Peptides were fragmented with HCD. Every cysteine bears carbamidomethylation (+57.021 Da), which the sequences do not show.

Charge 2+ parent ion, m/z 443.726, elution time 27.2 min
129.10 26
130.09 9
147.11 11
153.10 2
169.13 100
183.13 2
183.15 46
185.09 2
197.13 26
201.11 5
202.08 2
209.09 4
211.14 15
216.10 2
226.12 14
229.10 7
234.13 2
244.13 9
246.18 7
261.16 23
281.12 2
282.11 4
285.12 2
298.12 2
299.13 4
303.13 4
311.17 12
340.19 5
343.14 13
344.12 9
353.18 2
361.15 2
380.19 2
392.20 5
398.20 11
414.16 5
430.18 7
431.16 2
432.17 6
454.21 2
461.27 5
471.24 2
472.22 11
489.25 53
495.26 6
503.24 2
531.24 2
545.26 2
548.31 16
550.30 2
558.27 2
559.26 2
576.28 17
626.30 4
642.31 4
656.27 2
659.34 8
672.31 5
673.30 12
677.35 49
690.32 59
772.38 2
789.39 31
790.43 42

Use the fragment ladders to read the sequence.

The precursor is at m/z 443.726, its charge is 2+, and its neutral mass is 885.437 Da.

Starting from water plus a proton (19.018), the y series reads from the C-terminus:
y1 147.11: +128.09 = K
y2 261.16: +114.05 = N
y3 392.20: +131.04 = M
y4 489.25: +97.05 = P
y5 576.28: +87.03 = S
y6 690.32: +114.04 = N
y7 789.39: +99.07 = V
Remainder from the last y ion to MH+: 97.05 = P

With a proton (1.007) as the starting point, the b ladder from the N-terminus reads:
b2 197.13: +196.12 = possibly P + V (order not shown)
b3 311.17: +114.04 = N
b4 398.20: +87.03 = S
b5 495.26: +97.06 = P
b6 626.30: +131.04 = M
Subtract the last b ion from the whole peptide (MH+, less water): 242.13 = possibly E + L/I, or K + N (order not shown)

For the matched peptide, PVNSPMNK, the calculated mass is 885.438 Da.

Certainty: 99%
Peak identities:
129.10,y1-18
130.09,y1-17
147.11,y1
169.13,a2
185.09,internal SP
197.13,b2
201.11,internal PM-28
202.08,internal NS
229.10,internal PM
244.13,y2-17
261.16,y2
281.12,internal NSP-18
299.13,internal NSP
311.17,b3
343.14,internal PMN
380.19,b4-18
392.20,y3
398.20,b4
430.18,internal NSPM
471.24,y4-18
472.22,y4-17
489.25,y4
495.26,b5
558.27,y5-18
576.28,y5
626.30,b6
672.31,y6-18
673.30,y6-17
690.32,y6
789.39,y7